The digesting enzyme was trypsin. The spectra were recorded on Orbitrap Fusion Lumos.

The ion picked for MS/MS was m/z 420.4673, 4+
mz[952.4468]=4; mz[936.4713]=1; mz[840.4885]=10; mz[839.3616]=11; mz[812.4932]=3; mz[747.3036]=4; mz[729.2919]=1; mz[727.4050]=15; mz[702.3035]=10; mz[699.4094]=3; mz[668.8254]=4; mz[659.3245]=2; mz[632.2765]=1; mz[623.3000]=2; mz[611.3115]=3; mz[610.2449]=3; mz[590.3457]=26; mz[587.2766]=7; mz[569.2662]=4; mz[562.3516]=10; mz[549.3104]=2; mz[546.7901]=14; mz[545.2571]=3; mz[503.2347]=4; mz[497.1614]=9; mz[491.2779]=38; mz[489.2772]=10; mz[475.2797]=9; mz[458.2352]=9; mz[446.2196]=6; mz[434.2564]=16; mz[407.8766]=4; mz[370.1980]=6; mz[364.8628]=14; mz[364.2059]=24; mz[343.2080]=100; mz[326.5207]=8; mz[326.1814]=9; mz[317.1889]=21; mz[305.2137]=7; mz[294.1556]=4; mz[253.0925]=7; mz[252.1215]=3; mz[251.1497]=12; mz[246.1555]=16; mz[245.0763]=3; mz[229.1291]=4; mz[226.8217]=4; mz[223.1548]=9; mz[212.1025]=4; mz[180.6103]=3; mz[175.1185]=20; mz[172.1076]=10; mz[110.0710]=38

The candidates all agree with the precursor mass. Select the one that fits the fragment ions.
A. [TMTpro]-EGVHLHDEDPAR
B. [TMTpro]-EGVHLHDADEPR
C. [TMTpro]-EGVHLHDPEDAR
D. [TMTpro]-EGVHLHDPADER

The answer is A. b and y ions that find a matching peak: 25 for A, 17 for B, 18 for C and 17 for D.

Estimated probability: 0.99
Matched peaks: 343.2080 -> y3; 491.2779 -> b2; 110.0710 -> H immonium; 590.3457 -> b3; 364.2059 -> b4^2+; 175.1185 -> y1; 434.2564 -> b1; 246.1555 -> y2; 727.4050 -> b4; 364.8628 -> b7^3+; 546.7901 -> b7^2+; 251.1497 -> int. HL; 839.3616 -> y7; 840.4885 -> b5; 702.3035 -> y6; 562.3516 -> a3; 489.2772 -> b6^2+; 172.1076 -> y3^2+; 497.1614 -> int. HDED; 326.1814 -> y3-NH3; 458.2352 -> y4; 223.1548 -> int. HL-CO; 326.5207 -> b6^3+; 305.2137 -> cleaved tag; 587.2766 -> y5; 253.0925 -> int. HD; 446.2196 -> b9^3+; 503.2347 -> int. HLHD; 569.2662 -> y5-H2O; 952.4468 -> y8; 668.8254 -> b9^2+; 294.1556 -> int. GVH; 407.8766 -> b8^3+; 229.1291 -> y2-NH3; 245.0763 -> int. DE; 699.4094 -> a4; 545.2571 -> y9^2+; 611.3115 -> b8^2+; 812.4932 -> a5; 623.3000 -> y11^2+